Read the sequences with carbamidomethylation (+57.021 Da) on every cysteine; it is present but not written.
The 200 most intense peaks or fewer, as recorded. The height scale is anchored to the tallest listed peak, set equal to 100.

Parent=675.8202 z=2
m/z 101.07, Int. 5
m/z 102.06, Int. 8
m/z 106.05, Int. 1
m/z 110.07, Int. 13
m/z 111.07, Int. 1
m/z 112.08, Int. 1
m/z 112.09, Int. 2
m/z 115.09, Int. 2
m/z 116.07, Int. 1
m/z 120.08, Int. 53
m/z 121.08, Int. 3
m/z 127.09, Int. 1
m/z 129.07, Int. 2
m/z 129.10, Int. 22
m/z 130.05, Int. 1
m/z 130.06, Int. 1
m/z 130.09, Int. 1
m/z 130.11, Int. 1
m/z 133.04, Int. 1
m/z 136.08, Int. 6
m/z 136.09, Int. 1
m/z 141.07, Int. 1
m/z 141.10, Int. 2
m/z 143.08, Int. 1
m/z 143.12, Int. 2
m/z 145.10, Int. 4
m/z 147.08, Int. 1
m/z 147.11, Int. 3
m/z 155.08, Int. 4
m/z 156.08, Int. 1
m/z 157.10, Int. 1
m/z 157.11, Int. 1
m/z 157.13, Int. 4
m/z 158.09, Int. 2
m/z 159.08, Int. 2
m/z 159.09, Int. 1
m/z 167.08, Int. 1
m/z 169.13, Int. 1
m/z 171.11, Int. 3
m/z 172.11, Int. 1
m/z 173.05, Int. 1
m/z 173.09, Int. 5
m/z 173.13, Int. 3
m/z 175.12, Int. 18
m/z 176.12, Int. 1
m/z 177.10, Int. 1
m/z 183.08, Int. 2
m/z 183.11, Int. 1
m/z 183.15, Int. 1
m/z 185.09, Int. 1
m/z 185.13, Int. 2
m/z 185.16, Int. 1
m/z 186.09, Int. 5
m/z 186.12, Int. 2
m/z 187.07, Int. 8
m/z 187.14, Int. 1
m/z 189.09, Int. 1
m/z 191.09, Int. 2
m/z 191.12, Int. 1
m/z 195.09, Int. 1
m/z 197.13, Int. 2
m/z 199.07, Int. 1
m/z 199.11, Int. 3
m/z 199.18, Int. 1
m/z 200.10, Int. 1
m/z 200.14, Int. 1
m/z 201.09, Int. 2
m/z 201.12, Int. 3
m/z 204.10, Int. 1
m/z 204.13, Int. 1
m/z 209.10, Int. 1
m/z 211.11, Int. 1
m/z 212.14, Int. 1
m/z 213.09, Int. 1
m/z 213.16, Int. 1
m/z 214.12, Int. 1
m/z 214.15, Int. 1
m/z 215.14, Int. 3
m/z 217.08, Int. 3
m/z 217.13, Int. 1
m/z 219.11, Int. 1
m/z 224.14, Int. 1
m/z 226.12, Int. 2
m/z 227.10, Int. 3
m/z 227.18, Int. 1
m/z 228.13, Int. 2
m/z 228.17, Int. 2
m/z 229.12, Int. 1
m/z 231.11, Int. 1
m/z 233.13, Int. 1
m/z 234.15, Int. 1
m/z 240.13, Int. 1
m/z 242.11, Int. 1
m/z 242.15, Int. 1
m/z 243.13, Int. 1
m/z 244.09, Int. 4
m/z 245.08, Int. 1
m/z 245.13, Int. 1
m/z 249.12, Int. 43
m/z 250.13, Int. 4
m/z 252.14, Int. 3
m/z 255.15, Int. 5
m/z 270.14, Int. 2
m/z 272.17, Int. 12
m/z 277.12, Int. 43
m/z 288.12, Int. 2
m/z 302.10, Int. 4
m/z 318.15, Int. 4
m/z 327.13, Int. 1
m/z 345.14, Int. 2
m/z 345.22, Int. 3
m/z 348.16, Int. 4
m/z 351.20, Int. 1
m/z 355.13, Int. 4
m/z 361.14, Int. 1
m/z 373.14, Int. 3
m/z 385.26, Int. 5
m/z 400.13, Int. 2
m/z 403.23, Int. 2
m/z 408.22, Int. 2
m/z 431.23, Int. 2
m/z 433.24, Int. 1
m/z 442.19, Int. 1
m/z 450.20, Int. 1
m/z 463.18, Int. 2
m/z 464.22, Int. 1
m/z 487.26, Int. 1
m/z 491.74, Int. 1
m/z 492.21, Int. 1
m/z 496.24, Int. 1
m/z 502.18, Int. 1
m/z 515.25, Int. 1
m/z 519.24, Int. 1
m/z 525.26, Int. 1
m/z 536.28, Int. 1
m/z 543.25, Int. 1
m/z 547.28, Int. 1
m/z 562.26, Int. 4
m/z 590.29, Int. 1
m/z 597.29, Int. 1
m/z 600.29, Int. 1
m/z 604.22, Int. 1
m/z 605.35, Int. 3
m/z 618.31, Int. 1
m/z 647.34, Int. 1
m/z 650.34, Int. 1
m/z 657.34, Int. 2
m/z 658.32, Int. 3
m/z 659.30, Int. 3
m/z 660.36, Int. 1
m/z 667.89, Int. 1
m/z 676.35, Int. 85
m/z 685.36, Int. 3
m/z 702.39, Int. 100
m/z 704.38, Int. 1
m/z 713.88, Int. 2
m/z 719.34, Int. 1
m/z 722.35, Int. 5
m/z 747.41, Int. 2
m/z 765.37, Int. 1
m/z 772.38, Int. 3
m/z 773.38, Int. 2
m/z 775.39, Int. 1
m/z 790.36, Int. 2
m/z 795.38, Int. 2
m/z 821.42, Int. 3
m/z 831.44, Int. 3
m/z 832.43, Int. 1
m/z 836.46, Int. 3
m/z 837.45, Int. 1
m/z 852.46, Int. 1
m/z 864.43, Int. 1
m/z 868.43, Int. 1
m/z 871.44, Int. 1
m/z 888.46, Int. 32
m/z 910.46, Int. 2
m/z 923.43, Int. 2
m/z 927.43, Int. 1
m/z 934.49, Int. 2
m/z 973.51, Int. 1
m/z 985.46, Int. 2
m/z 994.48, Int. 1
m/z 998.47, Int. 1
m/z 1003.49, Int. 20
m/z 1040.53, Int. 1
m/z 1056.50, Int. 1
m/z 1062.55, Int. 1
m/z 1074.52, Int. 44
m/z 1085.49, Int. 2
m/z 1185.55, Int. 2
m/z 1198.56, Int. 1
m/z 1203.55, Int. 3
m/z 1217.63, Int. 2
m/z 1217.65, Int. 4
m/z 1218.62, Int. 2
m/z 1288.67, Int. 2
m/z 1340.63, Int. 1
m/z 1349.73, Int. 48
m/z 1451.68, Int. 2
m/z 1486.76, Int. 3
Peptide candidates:
1. FEADGEPGYLPR | very high
Modifications: none
Error: +0.5 ppm
Protein: Acyl-CoA dehydrogenase YdbM (ydbM, A0ABY3ZDR6)
Protein positions: 112-123
Observed mass: 1349.626 Da
Order taken from the database: F1-E2, G8-Y9
Explained peaks:
702.39  y6
120.08  imm. F
1074.52  y10
249.12  a2
277.12  b2
888.46  y8
1003.49  y9
175.12  y1
272.17  y2
102.06  imm. E
187.07  int. AD
136.08  imm. Y
385.26  y3
173.09  int. EA-CO
255.15  y2-NH3
348.16  b3
250.13  a2 M+1
155.08  int. PG
302.10  int. DGE
244.09  int. ADG
318.15  int. PGY
227.10  int. EP
605.35  y5
121.08  imm. F M+1
831.44  y7
199.11  int. EP-CO
373.14  int. EADG
201.09  int. EA
183.08  int. EA-H2O
158.09  y1-NH3
159.08  int. AD-CO
431.23  int. PGYL
112.09  imm. R-NH3
463.18  b4
1185.55  y11-H2O
173.05  int. DG
176.12  y1 M+1
127.09  int. PG-CO
157.11  y1-H2O
871.44  y8-NH3

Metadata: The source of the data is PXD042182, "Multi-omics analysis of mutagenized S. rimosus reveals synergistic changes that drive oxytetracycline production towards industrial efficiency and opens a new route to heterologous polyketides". The sample was taken from Streptomyces rimosus subsp. rimosus. Experimental condition: material: cells. The sample was digested using trypsin. Mass spectrometer: Q Exactive HF. Peaks come from MaxQuant's processed lists, in which most multiply charged fragments are given as 1+.